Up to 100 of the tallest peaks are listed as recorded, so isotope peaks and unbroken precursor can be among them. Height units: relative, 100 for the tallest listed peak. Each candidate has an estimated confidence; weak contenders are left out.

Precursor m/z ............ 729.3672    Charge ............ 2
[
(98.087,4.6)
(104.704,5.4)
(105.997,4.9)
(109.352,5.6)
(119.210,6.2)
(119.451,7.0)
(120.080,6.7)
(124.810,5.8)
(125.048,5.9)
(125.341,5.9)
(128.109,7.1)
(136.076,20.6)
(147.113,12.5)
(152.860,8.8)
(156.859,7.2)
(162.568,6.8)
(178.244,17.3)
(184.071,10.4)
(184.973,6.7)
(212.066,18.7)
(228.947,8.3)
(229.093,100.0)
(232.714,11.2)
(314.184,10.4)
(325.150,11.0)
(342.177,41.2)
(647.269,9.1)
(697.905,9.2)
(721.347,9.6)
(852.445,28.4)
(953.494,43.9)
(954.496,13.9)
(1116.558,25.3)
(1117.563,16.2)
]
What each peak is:
147.11: y1 +K
852.45: y8
953.49: y9 +T
1116.56: y10 +Y
229.09: b2 +NN
342.18: b3 +L
212.07: b2-17
325.15: b3-17
314.18: a3
120.08: imm F
136.08: imm Y
954.50: y9+i
1117.56: y10+i
Proposed peptide: NNLYTTGESFAIK, probability 90%
Mods: none
Formula: C65H100N16O22
Theoretical neutral mass: 1456.7198 Da
Mass error: +0.0 ppm
Bonds covered: 5 of 12
Order taken from the database: T6-I12

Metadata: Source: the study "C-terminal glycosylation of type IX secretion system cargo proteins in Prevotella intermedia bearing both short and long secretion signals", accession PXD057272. Organism: Prevotella intermedia ATCC 25611 = DSM 20706. Proteins were subjected to digestion with trypsin. Acquisition instrument: Orbitrap Fusion Lumos.